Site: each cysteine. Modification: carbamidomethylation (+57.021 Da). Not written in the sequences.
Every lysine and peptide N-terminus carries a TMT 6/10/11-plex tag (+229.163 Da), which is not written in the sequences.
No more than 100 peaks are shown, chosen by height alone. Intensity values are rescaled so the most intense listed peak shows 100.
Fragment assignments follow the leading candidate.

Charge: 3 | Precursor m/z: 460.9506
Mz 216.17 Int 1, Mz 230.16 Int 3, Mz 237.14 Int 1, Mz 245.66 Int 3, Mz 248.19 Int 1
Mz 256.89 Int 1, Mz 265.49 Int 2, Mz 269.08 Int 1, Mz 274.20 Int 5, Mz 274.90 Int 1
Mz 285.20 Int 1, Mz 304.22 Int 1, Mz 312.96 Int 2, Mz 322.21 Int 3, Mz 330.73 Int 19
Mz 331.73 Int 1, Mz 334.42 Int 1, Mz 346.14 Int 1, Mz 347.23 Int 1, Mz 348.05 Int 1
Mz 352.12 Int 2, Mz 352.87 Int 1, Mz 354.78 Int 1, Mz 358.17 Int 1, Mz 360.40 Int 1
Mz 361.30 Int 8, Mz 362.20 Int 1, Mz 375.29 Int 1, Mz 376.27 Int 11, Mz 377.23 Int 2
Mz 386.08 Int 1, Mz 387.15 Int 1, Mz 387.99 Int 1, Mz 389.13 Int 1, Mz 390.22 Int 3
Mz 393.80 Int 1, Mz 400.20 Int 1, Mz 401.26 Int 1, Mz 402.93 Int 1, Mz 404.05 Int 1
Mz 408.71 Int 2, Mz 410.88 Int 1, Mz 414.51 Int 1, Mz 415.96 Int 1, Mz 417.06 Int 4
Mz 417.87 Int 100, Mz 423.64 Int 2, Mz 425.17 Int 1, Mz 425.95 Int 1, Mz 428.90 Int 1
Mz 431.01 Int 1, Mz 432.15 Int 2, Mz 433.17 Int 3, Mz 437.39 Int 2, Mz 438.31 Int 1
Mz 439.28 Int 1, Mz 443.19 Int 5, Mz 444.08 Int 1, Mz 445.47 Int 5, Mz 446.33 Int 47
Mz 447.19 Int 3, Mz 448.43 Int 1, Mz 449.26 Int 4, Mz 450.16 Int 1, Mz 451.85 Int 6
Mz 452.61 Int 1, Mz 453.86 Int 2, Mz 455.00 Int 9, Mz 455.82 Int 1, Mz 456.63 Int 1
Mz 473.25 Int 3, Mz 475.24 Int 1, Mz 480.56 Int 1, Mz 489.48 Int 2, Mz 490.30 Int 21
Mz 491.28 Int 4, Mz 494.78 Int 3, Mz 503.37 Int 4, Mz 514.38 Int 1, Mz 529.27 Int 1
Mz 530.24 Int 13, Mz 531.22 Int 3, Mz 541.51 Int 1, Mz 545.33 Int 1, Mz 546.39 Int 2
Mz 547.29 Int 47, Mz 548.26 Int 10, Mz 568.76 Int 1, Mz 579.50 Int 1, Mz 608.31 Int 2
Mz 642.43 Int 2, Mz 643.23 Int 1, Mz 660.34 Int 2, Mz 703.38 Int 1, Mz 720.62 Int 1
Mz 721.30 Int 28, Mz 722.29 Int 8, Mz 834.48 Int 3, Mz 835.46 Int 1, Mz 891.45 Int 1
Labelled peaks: y(1) +K at 376.27, y(2) +N at 490.30, y(2)^2 at 245.66, y(3) +G at 547.29, y(3)^2 at 274.20, y(4)^2 +L at 330.73, b(5) at 721.30, b(5)^2 at 361.30, b(6) +L at 834.48, b(6)^2 at 417.87, b(7)^2 +G at 446.33, y(2)-NH3 at 473.25, y(3)-NH3 at 530.24, b(7)-H2O^2 at 437.39, p-H2O^3 at 455.00, y(2) iso1 at 491.28, y(3)-NH3 iso1 at 531.22, y(3) iso1 at 548.26, b(5) iso1 at 722.29, b(6) iso1 at 835.46
Putative peptide: FSGSILGNK
Match probability: 0.50
Next best: FSGSLIGNK (confidence 0.50)

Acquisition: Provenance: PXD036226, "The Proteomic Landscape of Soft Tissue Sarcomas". Material from Homo sapiens was analysed. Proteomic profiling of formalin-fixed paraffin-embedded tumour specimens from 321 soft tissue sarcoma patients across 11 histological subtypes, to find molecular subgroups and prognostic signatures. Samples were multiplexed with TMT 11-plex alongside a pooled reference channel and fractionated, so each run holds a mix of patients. Experimental condition: material: formalin-fixed paraffin-embedded tumour tissue; clinical group: soft tissue sarcoma; mixed: 10 sarcoma patient samples plus pooled reference; fraction: high-pH fraction 05. The digest was prepared with trypsin. Acquisition: CID on Orbitrap Fusion Lumos. Low-resolution MS/MS; allow 0.5 m/z on fragment masses.